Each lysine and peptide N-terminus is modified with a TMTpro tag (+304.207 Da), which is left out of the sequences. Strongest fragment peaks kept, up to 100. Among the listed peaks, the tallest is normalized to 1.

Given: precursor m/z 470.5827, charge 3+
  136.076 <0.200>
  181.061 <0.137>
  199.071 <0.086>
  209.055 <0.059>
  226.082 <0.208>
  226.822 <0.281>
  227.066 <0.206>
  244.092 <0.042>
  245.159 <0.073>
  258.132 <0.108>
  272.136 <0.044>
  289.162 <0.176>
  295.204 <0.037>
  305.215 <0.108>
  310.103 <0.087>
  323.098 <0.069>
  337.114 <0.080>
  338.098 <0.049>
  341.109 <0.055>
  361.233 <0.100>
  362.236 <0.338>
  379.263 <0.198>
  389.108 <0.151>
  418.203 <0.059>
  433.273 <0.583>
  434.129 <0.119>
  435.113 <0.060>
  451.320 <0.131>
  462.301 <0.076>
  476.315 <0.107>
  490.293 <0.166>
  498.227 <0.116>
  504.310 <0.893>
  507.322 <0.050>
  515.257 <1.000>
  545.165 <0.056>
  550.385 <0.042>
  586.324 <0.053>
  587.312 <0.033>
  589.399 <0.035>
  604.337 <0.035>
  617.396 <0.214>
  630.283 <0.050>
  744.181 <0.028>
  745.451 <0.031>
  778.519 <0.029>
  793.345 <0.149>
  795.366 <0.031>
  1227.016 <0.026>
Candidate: QAIYDPENR
Confidence: 99%
Modifications: only the fixed ones
Theoretical neutral mass: 1408.7271 Da
Precursor error: -0.6 ppm
Matched intensity: 58%
Bonds covered: 7 of 8
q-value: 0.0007
Observed mass: 1408.726 Da
Residues the ladder does not order: N8-R9
Peak assignments: 515.257 [y4], 504.310 [b2], 433.273 [b1], 617.396 [b3], 226.082 [int EN-H2O], 136.076 [immonium Y], 289.162 [y2], 793.345 [y6], 498.227 [y4-NH3], 258.132 [y4^2], 305.215 [whole tag], 476.315 [a2], 418.203 [y3], 630.283 [y5], 272.136 [y2-NH3], 244.092 [int EN], 589.399 [a3]

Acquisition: Proteolysis: trypsin. The mass spectrometer used for acquisition was Orbitrap Fusion Lumos.